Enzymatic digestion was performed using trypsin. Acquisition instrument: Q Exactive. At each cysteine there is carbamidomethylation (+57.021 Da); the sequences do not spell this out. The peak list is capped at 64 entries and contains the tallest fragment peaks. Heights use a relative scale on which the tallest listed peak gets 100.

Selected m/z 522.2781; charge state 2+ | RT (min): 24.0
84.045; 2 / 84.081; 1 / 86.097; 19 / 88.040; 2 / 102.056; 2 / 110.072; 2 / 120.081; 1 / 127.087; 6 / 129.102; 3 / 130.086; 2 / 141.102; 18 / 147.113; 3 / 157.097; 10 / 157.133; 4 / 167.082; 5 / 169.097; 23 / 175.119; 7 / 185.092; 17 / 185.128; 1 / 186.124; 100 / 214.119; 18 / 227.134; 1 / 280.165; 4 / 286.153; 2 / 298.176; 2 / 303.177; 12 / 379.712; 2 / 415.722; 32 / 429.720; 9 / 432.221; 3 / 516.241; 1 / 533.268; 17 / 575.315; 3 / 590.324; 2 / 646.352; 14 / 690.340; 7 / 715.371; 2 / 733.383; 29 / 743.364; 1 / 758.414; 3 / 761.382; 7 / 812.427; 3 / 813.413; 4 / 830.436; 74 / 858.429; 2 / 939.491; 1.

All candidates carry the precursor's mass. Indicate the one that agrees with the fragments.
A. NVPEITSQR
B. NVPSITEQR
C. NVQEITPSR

B
How many b and y ions match? 6 for A, 9 for B and 4 for C.

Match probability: 0.99
Ion assignments: 175.12 = y1, 303.18 = y2, 432.22 = y3, 533.27 = y4, 646.35 = y5, 733.38 = y6, 830.44 = y7, 415.72 = y7^2, 214.12 = b2, 286.15 = y2-17, 516.24 = y4-17, 715.37 = y6-18, 812.43 = y7-18, 813.41 = y7-17, 186.12 = a2, 157.10 = internal PS-28, 167.08 = internal PS-18, 185.09 = internal PS, 280.17 = internal PSI-18, 298.18 = internal PSI, 84.05 = imm E-18, 86.10 = imm L/I, 102.06 = imm E